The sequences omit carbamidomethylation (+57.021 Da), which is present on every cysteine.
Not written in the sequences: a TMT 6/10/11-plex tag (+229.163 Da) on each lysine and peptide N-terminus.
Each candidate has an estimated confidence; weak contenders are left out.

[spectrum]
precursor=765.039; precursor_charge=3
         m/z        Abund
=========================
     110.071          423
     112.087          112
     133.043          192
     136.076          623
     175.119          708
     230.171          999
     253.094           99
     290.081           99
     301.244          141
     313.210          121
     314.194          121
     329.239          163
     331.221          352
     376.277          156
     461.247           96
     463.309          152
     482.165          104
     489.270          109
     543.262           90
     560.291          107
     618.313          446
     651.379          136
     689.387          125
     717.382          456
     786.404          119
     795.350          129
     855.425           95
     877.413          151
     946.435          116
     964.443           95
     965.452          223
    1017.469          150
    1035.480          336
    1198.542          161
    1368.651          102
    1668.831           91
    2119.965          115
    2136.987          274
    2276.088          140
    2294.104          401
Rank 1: VCEVCSAYLGLHDNDRR
Estimated probability: 99%
Could also be: none
Formula: C92[13C]4H154N29[15N]O31S2 | Theoretical neutral mass: 2292.0942 Da | Explained intensity: 80% | Backbone bonds with an ion: 12 of 16 | Neutral mass: 2292.095 Da | Order not shown by the fragments: L9-G10, L11-D13, N14-D15
Annotation:
m/z 175.119: y1+
m/z 331.221: y2+
m/z 560.291: y4+
m/z 329.239: b1+
m/z 489.270: b2+
m/z 618.313: b3+
m/z 717.382: b4+
m/z 877.413: b5+
m/z 964.443: b6+
m/z 1035.480: b7+
m/z 1198.542: b8+
m/z 1368.651: b10+
m/z 313.210: y2-H2O+
m/z 314.194: y2-NH3+
m/z 543.262: y4-NH3+
m/z 795.350: y6-NH3+
m/z 965.452: y8-NH3+
m/z 946.435: b6-H2O+
m/z 1017.469: b7-H2O+
m/z 301.244: a1+
m/z 689.387: a4+
m/z 253.094: int(HD)
m/z 290.081: int(CE)
m/z 482.165: int(HDND)
m/z 110.071: imm(H)
m/z 112.087: imm(R-NH3)
m/z 133.043: imm(C(cam))
m/z 136.076: imm(Y)
m/z 230.171: cleaved tag

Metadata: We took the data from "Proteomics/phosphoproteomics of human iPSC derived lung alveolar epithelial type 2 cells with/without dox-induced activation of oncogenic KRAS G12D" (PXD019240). The analysed material came from Homo sapiens. For digestion, trypsin was used. The instrument used was Q Exactive HF-X. Processing: isotope clusters collapsed and converted to charge 1; other peaks left as measured.